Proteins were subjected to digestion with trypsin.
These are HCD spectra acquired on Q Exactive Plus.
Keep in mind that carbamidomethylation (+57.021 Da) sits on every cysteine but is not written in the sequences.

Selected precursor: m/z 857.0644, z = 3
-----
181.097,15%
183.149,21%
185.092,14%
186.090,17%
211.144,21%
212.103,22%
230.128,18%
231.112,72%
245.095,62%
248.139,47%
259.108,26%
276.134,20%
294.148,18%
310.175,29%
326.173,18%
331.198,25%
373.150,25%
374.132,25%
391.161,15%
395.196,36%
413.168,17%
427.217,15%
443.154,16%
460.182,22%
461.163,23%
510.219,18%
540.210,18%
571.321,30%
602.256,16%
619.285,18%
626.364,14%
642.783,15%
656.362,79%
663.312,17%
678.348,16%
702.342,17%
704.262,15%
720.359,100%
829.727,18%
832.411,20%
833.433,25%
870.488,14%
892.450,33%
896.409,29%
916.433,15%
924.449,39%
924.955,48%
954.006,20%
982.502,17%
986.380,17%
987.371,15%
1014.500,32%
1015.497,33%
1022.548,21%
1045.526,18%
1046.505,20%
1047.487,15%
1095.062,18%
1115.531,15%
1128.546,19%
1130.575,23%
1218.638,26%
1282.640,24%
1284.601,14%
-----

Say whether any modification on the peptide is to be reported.
Yes - oxidation on M6 and oxidation on M22.

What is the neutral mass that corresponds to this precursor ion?
That works out to 2568.171 Da: (m/z − 1.00728) × 3.

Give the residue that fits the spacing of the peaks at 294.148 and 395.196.
Here the gap is 101.048, a match for threonine (T) with its residue mass of 101.048.

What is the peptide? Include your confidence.
QFDSPM(+15.99)PSPFHGGSFTLPLDTM(+15.99)K
Reliability: high
Other possibilities: none

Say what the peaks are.
294.15 (y2); 395.20 (y3); 510.22 (y4); 720.36 (y6); 1282.64 (y12); 832.41 (y15++); 924.45 (y17++); 1046.51 (y19++); 276.13 (b2); 391.16 (b3); 331.20 (y3-CH4SO); 656.36 (y6-CH4SO); 870.49 (y8-CH4SO); 1218.64 (y12-CH4SO); 892.45 (y17-CH4SO++); 1014.50 (y19-CH4SO++); 259.11 (b2-NH3); 373.15 (b3-H2O); 374.13 (b3-NH3); 460.18 (b4-H2O); 461.16 (b4-NH3); 248.14 (a2); 326.17 (internal-PLD); 427.22 (internal-PLDT); 924.96 (y17++ 13C)

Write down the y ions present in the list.
y2, y3, y4, y6, y12, y15, y17 and y19.